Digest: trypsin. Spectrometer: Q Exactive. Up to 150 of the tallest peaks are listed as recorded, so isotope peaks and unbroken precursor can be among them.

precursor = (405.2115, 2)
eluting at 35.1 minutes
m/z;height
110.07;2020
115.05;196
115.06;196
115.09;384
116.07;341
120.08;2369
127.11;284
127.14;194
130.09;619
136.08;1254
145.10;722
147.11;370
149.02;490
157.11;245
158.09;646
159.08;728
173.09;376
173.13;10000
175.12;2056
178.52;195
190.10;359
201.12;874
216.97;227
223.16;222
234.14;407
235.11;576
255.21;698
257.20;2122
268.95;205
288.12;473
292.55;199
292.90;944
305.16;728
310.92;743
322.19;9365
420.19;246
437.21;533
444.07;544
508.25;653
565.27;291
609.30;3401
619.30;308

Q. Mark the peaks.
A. 175.12: y1 | 322.19: y2 | 437.21: y3 | 508.25: y4 | 609.30: y5 | 201.12: b2 | 157.11: y1-H2O | 158.09: y1-NH3 | 305.16: y2-NH3 | 420.19: y3-NH3 | 173.13: a2 | 145.10: internal TA-CO | 173.09: internal TA | 288.12: internal TAD | 120.08: imm. F

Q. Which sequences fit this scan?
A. SITADFR, near certain

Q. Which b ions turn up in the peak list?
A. b2.